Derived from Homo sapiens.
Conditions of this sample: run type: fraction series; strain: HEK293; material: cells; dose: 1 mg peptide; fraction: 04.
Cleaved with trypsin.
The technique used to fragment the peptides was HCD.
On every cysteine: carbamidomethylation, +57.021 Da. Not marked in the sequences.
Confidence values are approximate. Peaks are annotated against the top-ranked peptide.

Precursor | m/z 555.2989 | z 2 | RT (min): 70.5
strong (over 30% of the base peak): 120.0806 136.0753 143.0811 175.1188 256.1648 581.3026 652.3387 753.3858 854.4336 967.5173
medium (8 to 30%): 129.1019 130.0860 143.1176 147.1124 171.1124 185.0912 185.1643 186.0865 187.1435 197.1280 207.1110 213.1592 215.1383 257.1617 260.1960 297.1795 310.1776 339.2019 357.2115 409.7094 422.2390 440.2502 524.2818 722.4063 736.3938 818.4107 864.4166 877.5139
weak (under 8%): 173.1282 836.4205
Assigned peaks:
mz,ion
854.4336,y_8
652.3387,y_6
753.3858,y_7
581.3026,y_5
143.0811,b_1
967.5173,y_9
256.1648,b_2
175.1188,y_1
136.0753,Imm-Y
339.2019,b_3-H2O
187.1435,internal LT-CO
440.2502,b_4-H2O
215.1383,internal LT
524.2818,y_4
257.1617,y_2-NH3
357.2115,b_3
197.1280,internal LT-H2O
836.4205,b_8
Assignment: [Carbamyl]-VLTTAGSYVR (confidence 99%)
Molecular formula: C48H80N14O16
Theoretical neutral mass: 1108.5877 Da
Precursor error: -4.0 ppm
Share of listed intensity explained: 68%
Protein's organism: Homo sapiens
Precursor neutral mass: 1108.583 Da